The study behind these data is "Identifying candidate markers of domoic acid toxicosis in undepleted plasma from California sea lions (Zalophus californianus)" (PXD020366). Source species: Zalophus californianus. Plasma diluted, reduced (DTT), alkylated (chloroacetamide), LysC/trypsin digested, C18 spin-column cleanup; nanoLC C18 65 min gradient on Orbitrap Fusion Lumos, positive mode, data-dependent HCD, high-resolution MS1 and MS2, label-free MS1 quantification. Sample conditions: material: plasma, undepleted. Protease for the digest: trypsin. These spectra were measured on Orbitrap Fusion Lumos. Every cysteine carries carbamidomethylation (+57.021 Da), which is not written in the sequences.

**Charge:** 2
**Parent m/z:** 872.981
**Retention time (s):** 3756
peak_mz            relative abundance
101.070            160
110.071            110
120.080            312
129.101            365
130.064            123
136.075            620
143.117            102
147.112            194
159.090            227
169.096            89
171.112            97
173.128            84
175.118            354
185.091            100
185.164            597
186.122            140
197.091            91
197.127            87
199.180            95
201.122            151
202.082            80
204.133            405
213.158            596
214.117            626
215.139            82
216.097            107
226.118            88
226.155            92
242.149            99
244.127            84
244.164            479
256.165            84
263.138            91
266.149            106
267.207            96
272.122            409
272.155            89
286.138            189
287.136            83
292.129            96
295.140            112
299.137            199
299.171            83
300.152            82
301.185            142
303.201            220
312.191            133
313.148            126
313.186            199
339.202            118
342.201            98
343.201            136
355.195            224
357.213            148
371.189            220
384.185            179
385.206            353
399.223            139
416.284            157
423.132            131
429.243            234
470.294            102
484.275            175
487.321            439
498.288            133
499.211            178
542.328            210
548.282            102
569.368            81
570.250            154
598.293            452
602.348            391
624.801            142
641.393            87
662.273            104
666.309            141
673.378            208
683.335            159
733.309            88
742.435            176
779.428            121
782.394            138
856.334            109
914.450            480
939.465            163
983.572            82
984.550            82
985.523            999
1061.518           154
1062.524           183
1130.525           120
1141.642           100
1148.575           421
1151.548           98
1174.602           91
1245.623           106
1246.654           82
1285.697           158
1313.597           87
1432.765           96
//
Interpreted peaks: 147.112 (y1); 204.133 (y2); 303.201 (y3); 416.284 (y4); 487.321 (y5); 602.348 (y6); 673.378 (y7); 985.523 (y10); 1148.575 (y11); 213.158 (b2); 498.288 (b5); 129.101 (y1-H2O); 186.122 (y2-H2O); 470.294 (y5-NH3); 185.164 (a2); 272.122 (DGV internal); 286.138 (LDG internal); 295.140 (PSQ-H2O internal); 300.152 (N(deam)AL internal); 313.148 (PSQ internal); 342.201 (LLD internal); 371.189 (AN(deam)AL internal); 384.185 (PSQA internal); 385.206 (LDGV internal); 399.223 (LLDG internal); 499.211 (PSQAN(deam) internal); 570.250 (PSQAN(deam)A internal); 101.070 (imm Q); 136.075 (imm Y)
Proposed peptides:
1. VLLDGVYPSQAN(deam)ALVGK 0.99
Neutral mass: 1743.947 Da; Stretches of unproven order: V1-L2, L3-G5, P8-Q10